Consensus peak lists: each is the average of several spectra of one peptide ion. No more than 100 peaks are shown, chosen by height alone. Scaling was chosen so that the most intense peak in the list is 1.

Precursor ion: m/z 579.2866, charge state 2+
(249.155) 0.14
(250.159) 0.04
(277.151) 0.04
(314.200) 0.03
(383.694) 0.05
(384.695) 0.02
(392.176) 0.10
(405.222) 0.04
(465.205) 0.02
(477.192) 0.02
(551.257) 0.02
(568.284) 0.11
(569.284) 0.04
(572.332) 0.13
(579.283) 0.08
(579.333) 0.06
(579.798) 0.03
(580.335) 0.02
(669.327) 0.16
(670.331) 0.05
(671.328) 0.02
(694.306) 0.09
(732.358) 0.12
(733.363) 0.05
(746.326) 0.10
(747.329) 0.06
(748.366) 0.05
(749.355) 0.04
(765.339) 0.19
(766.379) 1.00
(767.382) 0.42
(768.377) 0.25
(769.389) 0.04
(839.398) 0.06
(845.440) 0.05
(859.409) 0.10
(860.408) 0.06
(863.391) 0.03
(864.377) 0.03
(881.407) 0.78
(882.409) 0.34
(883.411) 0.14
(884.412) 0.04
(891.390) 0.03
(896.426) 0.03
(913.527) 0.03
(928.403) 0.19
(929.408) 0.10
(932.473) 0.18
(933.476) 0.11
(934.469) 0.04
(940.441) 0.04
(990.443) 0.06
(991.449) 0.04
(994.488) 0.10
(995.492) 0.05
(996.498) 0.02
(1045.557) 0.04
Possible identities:
#1 YIDPTYMVR, 99%
Mods: none | Molecular formula: C53H80N12O15S | Calculated mass: 1156.5587 Da | Backbone bonds with an ion: 6 of 8 | Order not fixed by the main ion series: M7-R9
Peak identities:
  249.155 a2
  250.159 a2 isotope
  277.151 b2
  383.694 y6++
  392.176 b3
  405.222 y3
  477.192 internal DPTY
  551.257 y4-NH3
  568.284 y4
  569.284 y4 isotope
  579.283 precursor++
  669.327 y5
  670.331 y5 isotope
  671.328 y5 2nd isotope
  748.366 y6-H2O
  749.355 y6-NH3
  766.379 y6
  767.382 y6 isotope
  768.377 y6 2nd isotope
  769.389 y6 3rd isotope
  863.391 y7-H2O
  864.377 y7-NH3
  881.407 y7
  882.409 y7 isotope
  883.411 y7 2nd isotope
  884.412 y7 3rd isotope
  994.488 y8
  995.492 y8 isotope
  996.498 y8 2nd isotope

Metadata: Sample origin: Zea mays. Acquired with CID fragmentation.